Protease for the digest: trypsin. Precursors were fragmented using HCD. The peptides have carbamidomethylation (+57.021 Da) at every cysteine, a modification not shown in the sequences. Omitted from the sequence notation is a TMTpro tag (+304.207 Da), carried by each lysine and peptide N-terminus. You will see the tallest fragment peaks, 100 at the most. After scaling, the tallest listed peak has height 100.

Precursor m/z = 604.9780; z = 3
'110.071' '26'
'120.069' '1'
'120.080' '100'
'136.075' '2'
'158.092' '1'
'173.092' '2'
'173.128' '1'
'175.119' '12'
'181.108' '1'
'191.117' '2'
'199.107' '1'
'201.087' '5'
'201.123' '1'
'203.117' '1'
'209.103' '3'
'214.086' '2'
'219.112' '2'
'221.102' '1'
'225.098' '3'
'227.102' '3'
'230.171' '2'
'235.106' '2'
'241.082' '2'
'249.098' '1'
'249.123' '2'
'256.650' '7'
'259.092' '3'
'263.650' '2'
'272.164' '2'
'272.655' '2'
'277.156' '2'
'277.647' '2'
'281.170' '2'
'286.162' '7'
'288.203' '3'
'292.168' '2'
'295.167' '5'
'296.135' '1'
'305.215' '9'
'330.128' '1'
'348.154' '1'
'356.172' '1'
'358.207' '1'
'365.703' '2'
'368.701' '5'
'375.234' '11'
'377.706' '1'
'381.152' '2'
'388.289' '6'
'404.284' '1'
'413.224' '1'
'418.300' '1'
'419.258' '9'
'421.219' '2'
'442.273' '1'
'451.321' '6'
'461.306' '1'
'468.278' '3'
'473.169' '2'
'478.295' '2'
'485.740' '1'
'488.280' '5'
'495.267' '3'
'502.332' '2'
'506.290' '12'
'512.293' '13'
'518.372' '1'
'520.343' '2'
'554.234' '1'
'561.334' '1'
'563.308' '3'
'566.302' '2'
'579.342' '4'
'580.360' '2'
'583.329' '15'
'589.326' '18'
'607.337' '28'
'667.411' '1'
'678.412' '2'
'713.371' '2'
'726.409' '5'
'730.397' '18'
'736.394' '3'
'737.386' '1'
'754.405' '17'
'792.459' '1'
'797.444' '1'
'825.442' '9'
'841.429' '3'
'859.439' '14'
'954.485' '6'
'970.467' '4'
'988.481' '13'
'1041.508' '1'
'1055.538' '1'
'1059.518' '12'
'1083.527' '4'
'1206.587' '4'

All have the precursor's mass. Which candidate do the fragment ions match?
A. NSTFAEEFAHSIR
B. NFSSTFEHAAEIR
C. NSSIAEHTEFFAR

Candidate A. Match counts for b and y ions: 20 for A, 5 for B and 3 for C.

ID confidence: 99%
Peaks accounted for: 175.119 [y1 +R]; 288.203 [y2 +I]; 375.234 [y3 +S]; 512.293 [y4 +H]; 256.650 [y4(2+)]; 583.329 [y5 +A]; 292.168 [y5(2+)]; 730.397 [y6 +F]; 365.703 [y6(2+)]; 859.439 [y7 +E]; 988.481 [y8 +E]; 1059.518 [y9 +A]; 1206.587 [y10 +F]; 419.258 [b1 +N]; 506.290 [b2 +S]; 607.337 [b3 +T]; 754.405 [b4 +F]; 825.442 [b5 +A]; 954.485 [b6 +E]; 1083.527 [b7 +E]; 158.092 [y1-NH3]; 358.207 [y3-NH3]; 495.267 [y4-NH3]; 566.302 [y5-NH3]; 713.371 [y6-NH3]; 841.429 [y7-H2O]; 421.219 [y7-H2O(2+)]; 970.467 [y8-H2O]; 485.740 [y8-H2O(2+)]; 1041.508 [y9-H2O]; 488.280 [b2-H2O]; 589.326 [b3-H2O]; 736.394 [b4-H2O]; 478.295 [a2]; 579.342 [a3]; 726.409 [a4]; 797.444 [a5]; 1055.538 [a7]; 173.092 [internal AE-CO]; 173.128 [internal SI-CO]; 181.108 [internal AH-CO]; 191.117 [internal FA-CO]; 201.087 [internal AE]; 201.123 [internal SI]; 209.103 [internal AH]; 219.112 [internal FA]; 225.098 [internal HS]; 241.082 [internal EE-H2O]; 249.123 [internal TF]; 259.092 [internal EE]; 296.135 [internal AHS]; 330.128 [internal AEE]; 348.154 [internal FAE]; 356.172 [internal FAH]; 110.071 [immonium H]; 120.080 [immonium F]; 305.215 [intact tag]